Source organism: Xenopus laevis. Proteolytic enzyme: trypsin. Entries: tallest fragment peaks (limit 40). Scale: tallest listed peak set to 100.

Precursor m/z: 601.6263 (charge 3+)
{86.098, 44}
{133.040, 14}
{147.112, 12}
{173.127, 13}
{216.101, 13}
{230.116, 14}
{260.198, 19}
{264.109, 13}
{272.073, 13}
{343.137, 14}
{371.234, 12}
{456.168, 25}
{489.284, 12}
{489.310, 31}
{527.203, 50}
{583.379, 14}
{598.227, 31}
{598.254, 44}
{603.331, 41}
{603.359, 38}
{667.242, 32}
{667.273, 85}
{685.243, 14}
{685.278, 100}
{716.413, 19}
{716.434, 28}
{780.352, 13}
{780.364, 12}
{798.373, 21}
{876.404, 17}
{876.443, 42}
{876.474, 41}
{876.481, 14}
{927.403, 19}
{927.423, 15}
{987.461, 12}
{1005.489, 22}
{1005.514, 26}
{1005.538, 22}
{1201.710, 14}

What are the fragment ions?
147.112 (y1) | 260.198 (y2) | 489.310 (y4) | 603.359 (y5) | 716.434 (y6) | 876.474 (y7) | 1005.514 (y8) | 603.331 (y10^2) | 456.168 (b4) | 527.203 (b5) | 264.109 (b5^2) | 598.227 (b6) | 685.278 (b7) | 343.137 (b7^2) | 798.373 (b8) | 927.403 (b9) | 371.234 (y3-NH3) | 987.461 (y8-H2O) | 667.273 (b7-H2O) | 780.352 (b8-H2O) | 216.101 (internal-NT) | 230.116 (internal-TQ) | 86.098 (imm. L/I) | 133.040 (imm. C(cam))

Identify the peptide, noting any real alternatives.
  HGTC(+57.02)AASLEC(+57.02)LNTQLK: 0.99

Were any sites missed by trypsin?
No.